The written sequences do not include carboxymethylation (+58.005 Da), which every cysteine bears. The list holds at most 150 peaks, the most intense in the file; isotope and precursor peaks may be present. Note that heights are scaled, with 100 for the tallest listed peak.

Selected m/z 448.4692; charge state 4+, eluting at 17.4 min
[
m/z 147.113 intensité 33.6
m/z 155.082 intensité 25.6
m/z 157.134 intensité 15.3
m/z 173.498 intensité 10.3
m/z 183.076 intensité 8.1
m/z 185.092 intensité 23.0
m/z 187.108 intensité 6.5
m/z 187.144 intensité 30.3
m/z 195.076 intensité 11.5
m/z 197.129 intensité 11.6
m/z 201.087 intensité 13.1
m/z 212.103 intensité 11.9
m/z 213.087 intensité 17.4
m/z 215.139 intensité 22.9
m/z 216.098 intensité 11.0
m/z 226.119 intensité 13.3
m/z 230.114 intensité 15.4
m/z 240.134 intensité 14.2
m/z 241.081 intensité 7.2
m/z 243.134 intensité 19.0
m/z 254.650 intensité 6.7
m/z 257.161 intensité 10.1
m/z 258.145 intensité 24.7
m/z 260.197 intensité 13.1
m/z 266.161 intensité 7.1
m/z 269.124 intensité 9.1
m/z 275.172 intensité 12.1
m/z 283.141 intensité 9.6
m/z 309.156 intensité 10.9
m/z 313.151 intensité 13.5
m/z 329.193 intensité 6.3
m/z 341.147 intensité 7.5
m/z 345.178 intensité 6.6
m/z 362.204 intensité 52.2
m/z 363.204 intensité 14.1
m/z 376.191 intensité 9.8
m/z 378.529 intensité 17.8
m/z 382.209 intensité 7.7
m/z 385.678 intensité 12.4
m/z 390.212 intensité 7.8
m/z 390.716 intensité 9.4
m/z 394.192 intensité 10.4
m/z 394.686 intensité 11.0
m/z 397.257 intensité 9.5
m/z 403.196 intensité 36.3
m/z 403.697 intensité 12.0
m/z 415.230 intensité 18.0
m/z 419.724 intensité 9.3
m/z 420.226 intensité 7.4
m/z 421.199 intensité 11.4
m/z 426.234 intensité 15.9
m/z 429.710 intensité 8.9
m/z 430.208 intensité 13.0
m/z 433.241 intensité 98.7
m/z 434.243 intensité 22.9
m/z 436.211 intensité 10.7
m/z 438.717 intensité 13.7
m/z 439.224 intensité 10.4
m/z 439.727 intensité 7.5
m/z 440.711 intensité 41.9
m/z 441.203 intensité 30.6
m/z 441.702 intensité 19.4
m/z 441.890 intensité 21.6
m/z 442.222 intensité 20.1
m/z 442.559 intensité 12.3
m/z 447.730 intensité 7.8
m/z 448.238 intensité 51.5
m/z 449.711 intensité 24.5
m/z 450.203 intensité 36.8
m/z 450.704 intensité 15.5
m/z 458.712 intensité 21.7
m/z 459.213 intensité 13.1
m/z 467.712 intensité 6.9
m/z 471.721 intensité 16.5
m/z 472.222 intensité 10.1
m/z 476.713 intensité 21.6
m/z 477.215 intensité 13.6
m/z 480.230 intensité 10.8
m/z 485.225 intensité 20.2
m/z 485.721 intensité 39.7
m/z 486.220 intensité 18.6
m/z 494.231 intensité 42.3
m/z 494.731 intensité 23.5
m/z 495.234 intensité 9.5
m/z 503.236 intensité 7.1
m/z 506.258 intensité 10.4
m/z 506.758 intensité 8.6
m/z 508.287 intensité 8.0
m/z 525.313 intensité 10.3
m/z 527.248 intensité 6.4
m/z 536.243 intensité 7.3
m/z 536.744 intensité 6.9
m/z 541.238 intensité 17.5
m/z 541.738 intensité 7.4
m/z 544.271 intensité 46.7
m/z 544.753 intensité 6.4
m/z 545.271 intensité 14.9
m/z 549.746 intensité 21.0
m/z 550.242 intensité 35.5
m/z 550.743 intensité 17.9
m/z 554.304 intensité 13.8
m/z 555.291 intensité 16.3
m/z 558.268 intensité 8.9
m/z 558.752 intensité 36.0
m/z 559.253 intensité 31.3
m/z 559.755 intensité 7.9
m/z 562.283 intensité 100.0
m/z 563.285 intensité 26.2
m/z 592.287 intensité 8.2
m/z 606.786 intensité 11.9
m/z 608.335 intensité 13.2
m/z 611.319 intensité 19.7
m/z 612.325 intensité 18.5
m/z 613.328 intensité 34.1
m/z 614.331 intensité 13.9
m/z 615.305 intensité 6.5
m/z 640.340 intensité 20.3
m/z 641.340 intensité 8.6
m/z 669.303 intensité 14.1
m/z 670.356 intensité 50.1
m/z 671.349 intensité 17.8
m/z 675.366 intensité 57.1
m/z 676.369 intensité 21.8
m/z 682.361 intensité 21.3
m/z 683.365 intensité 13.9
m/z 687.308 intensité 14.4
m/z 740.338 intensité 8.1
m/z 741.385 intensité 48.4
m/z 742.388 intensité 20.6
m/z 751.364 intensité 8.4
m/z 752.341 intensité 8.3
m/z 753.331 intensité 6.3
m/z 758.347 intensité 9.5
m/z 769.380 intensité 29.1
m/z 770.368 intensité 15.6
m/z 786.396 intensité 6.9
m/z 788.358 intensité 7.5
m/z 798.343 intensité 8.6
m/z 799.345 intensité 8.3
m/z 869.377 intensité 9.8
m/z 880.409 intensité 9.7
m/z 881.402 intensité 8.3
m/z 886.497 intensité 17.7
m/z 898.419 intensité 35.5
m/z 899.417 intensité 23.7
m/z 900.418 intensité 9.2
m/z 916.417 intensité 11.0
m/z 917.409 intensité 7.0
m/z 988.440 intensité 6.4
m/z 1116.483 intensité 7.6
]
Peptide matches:
1. HKYEETQAELEASQK, 99%
Mods: none | Precursor error: -0.3 ppm | Bonds covered: 12 of 14 | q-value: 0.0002 | Observed mass: 1789.848 Da
What each peak is:
y1 +K 147.113
y2 +Q 275.172
y3 +S 362.204
y4 +A 433.241
y5 +E 562.283
y6 +L 675.366
b2 +HK 266.161
b4 +YE 558.268
b5 +E 687.308
b6 +T 788.358
b6++ 394.686
b7 +Q 916.417
b7++ 458.712
b8++ +A 494.231
b9++ +E 558.752
y2-H2O 257.161
y2-NH3 258.145
y3-NH3 345.178
y4-H2O 415.230
y5-H2O 544.271
y7-H2O 786.396
y7-NH3++ 394.192
y8-NH3++ 429.710
b4-NH3 541.238
b5-H2O 669.303
b6-H2O++ 385.678
b7-NH3++ 450.203
b8-H2O++ 485.225
b8-NH3++ 485.721
b9-H2O++ 549.746
b9-NH3++ 550.242
b10-NH3++ 606.786
int AE-H2O 183.076
int AE 201.087
int TQ-H2O 212.103
int EL-CO 215.139
int SQ 216.098
int TQ 230.114
int EL 243.134
y3 M+1 363.204
y4 M+1 434.243
b7-NH3++ M+1 450.704
b7++ M+1 459.213
b8-NH3++ M+1 486.220
b8++ M+1 494.731
b8++ M+2 495.234
y5-H2O M+1 545.271
b9-NH3++ M+1 550.743
b9++ M+1 559.253
b9++ M+2 559.755
y5 M+1 563.285
y6 M+1 676.369

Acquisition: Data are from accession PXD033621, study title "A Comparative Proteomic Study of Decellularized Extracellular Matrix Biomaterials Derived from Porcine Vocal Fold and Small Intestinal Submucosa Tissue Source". This sample is of Sus scrofa origin. The sample was digested using trypsin. The spectra were recorded on Orbitrap Fusion.